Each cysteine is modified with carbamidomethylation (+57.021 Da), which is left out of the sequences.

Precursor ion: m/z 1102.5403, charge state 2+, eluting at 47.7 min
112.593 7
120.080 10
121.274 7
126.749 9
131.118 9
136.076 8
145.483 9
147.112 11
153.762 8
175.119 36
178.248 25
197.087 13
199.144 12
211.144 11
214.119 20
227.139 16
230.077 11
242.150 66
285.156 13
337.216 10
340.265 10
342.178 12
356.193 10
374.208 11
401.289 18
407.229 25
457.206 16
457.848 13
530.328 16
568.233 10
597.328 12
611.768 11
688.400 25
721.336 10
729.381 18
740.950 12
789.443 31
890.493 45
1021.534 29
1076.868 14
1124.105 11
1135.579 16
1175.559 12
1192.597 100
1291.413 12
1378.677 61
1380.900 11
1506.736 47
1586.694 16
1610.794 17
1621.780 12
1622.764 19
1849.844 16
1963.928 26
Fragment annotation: 175.119 y1 +R | 401.289 y3 +LI | 530.328 y4 +E | 688.400 y6 +GT | 789.443 y7 +T | 890.493 y8 +T | 1021.534 y9 +M | 1135.579 y10 +N | 1192.597 y11 +G | 1378.677 y12 +W | 1506.736 y13 +Q | 1621.780 y14 +D | 1849.844 y17 +GGN | 242.150 b2 +LQ | 1175.559 y11-NH3 | 230.077 internal-ND | 342.178 internal-LGGN | 356.193 internal-QLGG
Possible identities:
1. LQLGGNDQWGNMTTGTELIR, probability 99%
Modifications: none | Chemical formula: C93H150N28O32S | Theoretical neutral mass: 2203.0692 Da | Precursor mass error: -1.4 ppm | Share of listed intensity explained: 55% | Backbone bonds with an ion: 14 of 19 | Taxon: Prevotella intermedia | Observed mass: 2203.066 Da

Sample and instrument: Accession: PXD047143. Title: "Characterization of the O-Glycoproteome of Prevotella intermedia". The sample originates from Prevotella intermedia ATCC 25611 = DSM 20706. Cleavage enzyme: trypsin. MS/MS acquired on Orbitrap Fusion Lumos.